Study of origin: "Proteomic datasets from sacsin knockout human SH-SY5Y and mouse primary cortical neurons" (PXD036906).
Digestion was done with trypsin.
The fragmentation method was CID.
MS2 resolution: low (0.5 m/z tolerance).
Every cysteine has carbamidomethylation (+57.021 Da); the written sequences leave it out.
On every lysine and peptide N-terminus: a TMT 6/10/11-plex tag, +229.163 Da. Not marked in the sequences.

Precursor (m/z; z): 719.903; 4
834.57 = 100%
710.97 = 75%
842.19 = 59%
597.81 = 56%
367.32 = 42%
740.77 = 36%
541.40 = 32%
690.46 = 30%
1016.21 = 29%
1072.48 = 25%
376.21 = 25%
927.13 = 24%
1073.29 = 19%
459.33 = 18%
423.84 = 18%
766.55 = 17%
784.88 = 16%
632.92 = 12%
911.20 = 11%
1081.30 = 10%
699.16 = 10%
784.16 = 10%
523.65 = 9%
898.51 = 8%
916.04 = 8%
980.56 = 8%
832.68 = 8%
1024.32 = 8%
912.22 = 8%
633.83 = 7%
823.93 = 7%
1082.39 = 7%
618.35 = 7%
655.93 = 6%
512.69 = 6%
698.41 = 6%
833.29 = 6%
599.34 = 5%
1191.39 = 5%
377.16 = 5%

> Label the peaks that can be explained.
y1 +K 376.21, y2^2+ +K 367.32, y3^2+ +L 423.84, y4^2+ +A 459.33, y7^2+ +AFE 632.92, y8^2+ +D 690.46, y9^2+ +T 740.77, y10^2+ +S 784.88, y12^2+ +LD 898.51, y12^3+ 599.34, y13^2+ +G 927.13, y13^3+ 618.35, b5 911.20, b6 +L 1024.32, b7 +G 1081.30, b7^2+ 541.40, b14^2+ 916.04, b15^2+ +E 980.56, b16^2+ +A 1016.21, b17^2+ +L 1072.48, b8^2+ or y6^2+ 597.81, y15^3+ or b10^2+ 699.16, b13^2+ or y11^2+ 842.19, b5 13C 912.22, b7 13C 1082.39

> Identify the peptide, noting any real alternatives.
FLYEELGLDSTDAFEALKK - 99%

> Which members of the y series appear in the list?
y1, y2, y3, y4, y7, y8, y9, y10, y12 and y13.

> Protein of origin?
Prolyl endopeptidase-like (Prepl, Q8C167), residues 703 to 721.

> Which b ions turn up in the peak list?
b5, b6, b7, b14, b15, b16 and b17.

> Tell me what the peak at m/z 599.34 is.
The identity of the m/z 599.34 peak is y12^3+: the last 12 residues (LDSTDAFEALKK), charge 3+.